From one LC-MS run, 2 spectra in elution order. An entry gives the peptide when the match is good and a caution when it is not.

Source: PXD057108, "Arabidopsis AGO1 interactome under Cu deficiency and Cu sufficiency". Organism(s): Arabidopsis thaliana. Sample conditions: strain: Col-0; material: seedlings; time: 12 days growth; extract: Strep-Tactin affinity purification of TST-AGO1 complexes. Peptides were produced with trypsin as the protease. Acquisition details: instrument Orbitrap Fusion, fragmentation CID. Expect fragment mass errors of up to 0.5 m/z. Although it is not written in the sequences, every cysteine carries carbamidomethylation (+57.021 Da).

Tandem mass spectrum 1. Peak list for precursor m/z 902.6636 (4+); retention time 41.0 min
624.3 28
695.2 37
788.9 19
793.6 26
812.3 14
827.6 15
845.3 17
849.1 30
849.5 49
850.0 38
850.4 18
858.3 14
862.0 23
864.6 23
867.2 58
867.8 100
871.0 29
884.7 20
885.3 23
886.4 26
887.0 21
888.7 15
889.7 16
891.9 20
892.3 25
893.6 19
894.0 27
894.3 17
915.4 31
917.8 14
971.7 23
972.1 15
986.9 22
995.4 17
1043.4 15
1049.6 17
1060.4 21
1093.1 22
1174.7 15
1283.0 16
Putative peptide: EVLKQENSEGAQEHQYTFTQSEQGYAYENAK picked at isotope +1 (prob. 75%) or something unlisted (prob. 25%)
Ions assigned: y5 = 624.3, y6 = 695.2, y7 = 858.3, y23+++ = 894.0, y8 = 915.4, b25+++ = 971.7, b17++ = 986.9, y9 = 1043.4, b27+++ = 1049.6, b18++ = 1060.4, b20++ = 1174.7, b22++ = 1283.0

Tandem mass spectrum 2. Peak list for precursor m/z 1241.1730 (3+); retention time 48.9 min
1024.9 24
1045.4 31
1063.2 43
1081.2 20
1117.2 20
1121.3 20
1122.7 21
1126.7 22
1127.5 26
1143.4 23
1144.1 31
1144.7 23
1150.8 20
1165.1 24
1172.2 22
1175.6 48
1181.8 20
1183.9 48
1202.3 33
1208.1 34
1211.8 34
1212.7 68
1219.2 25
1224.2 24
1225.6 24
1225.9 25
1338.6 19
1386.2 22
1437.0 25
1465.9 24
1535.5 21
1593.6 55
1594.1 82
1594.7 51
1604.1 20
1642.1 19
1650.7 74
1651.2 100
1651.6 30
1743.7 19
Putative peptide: ELAAEESDGSVKEDDDDDEDSSESGKSEMVNPSFA picked at isotope +1 (prob. 55%) or something unlisted (prob. 45%)
Ions assigned: b30+++ = 1063.2, b21++ = 1126.7, b23-H2O++ = 1225.6, b30++ = 1594.1, y30++ = 1604.1, b31++ = 1650.7